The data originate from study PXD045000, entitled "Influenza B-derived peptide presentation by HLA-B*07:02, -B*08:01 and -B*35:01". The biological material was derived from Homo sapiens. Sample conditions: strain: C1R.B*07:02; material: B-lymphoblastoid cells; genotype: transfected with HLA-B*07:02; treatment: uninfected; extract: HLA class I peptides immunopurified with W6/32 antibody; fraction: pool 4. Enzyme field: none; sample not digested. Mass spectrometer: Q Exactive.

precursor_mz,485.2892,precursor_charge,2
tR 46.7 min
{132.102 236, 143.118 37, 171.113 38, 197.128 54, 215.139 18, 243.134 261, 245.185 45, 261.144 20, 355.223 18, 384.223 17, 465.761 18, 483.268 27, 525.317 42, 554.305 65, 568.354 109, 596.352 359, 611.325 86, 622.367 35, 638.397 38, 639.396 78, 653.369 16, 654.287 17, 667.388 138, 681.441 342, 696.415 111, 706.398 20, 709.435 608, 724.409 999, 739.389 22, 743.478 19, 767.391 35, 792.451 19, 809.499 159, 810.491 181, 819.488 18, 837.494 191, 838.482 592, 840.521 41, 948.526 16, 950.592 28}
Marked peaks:
y1+: 132.102
y2+: 261.144
b5+: 483.268
b6+: 596.352
b7+: 709.435
b7++: 355.223
b8+: 838.482
y2-H2O+: 243.134
a6+: 568.354
a7+: 681.441
internal GL-CO: 143.118
internal GL: 171.113
internal PRTGL: 525.317
internal PRTGLL: 638.397
Likeliest peptide: APRTGLLEL
Match confidence: 99%
Formula: C43H76N12O13; Explained intensity: 53%; Bonds covered: 4 of 8; Protein's organism: Homo sapiens; Precursor neutral mass: 968.564 Da; Residues whose order the peaks leave open: A1-G5